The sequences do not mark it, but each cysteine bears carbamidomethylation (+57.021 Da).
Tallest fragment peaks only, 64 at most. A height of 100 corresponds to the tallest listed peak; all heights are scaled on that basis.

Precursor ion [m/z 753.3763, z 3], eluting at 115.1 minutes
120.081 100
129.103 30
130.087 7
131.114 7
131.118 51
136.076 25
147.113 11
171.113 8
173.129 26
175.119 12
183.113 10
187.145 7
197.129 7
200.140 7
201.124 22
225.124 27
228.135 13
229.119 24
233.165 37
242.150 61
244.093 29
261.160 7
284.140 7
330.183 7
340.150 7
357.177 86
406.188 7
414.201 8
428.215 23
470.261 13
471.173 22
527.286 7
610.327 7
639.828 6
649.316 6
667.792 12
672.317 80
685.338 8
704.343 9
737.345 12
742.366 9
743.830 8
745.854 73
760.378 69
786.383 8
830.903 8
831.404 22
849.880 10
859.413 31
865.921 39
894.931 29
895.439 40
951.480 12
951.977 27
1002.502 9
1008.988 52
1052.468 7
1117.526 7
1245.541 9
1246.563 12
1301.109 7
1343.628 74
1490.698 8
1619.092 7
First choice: LQDLAGGIFPEDEIPEKACR
P(correct): 0.99
Error: +1.0 ppm
Cleavages seen: 13 of 19
From protein: Ribosomal RNA processing protein 1 homolog A (RRP1, P56182)
Protein positions: 331-350
Taxon: Homo sapiens
Measured neutral mass: 2257.107 Da
Ions assigned:
120.081,F immonium
171.113,internal-GI
175.119,y1
200.140,internal-KA
201.124,internal-DL-CO
225.124,b2-NH3
228.135,internal-GGI
229.119,internal-DL
233.165,internal-IF-CO
242.150,b2
244.093,internal-QD
261.160,internal-IF
340.150,b3-NH3
357.177,b3
406.188,y3
428.215,internal-QDLA
470.261,b4
471.173,internal-PEDE
672.317,y11 2+
737.345,y12-NH3 2+
742.366,y6-H2O
745.854,y12 2+
760.378,y6
830.903,y14 2+
859.413,y15 2+
894.931,y16 2+
895.439,y16 2+ M+1
951.480,y17 2+
1002.502,y8
1008.988,y18 2+
1117.526,y9
1246.563,y10
1343.628,y11
1490.698,y12

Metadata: Species of origin: Homo sapiens. The sample: strain: K562; material: nuclear fraction; extract: total protein; method: nanoLC-MS/MS Q Exactive Plus, data-dependent. Digestion was done with trypsin. Fragmentation mode: HCD.